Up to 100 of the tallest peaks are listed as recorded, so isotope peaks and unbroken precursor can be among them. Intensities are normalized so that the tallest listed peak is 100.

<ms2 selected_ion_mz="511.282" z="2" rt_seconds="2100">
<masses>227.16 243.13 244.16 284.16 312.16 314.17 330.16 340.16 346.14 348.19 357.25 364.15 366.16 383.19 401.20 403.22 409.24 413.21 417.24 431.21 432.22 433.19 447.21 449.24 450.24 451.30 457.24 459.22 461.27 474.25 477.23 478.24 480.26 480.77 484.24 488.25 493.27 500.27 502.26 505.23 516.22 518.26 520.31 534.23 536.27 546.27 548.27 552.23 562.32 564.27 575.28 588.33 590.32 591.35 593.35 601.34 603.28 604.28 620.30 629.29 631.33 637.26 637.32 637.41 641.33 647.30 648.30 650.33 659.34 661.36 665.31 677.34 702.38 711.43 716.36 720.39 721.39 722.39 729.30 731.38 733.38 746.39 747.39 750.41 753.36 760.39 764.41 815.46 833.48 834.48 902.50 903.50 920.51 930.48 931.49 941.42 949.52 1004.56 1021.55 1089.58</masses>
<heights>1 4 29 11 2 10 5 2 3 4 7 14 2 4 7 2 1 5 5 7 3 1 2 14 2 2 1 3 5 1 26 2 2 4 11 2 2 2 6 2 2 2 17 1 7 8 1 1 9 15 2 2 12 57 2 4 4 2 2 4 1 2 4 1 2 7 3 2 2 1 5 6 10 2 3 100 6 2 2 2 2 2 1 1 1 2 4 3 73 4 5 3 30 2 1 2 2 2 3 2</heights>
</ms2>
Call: TSLEAYIPK
Reliability: 0.99
Next best: none found
Modified residues: none
Elemental formula: C47H76N10O15
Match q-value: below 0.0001
Residues whose order the peaks leave open: P8-K9
Assignments: 244.16 is y2, 284.16 is b3-H2O, 314.17 is internal-LEA, 330.16 is internal-SLE, 357.25 is y3, 364.15 is internal-EAY, 401.20 is internal-SLEA, 403.22 is a4, 413.21 is b4-H2O, 417.24 is y7^2+, 431.21 is b4, 432.22 is b4 M+1, 474.25 is a5, 477.23 is internal-LEAY, 478.24 is internal-LEAY M+1, 484.24 is b5-H2O, 502.26 is b5, 520.31 is y4, 591.35 is y5, 637.32 is a6, 647.30 is b6-H2O, 648.30 is b6-H2O M+1, 665.31 is b6, 702.38 is y6-H2O, 720.39 is y6, 721.39 is y6 M+1, 722.39 is y6 M+2, 760.39 is b7-H2O, 815.46 is y7-H2O, 833.48 is y7, 834.48 is y7 M+1, 902.50 is y8-H2O, 903.50 is y8-H2O M+1, 920.51 is y8, 1021.55 is prec

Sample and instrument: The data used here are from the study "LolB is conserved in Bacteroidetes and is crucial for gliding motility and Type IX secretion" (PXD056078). The biological material was derived from Flavobacterium johnsoniae. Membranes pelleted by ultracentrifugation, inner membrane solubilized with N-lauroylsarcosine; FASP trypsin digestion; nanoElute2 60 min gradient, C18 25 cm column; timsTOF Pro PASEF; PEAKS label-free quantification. Proteolysis was carried out with trypsin. The mass spectrometer was timsTOF Pro.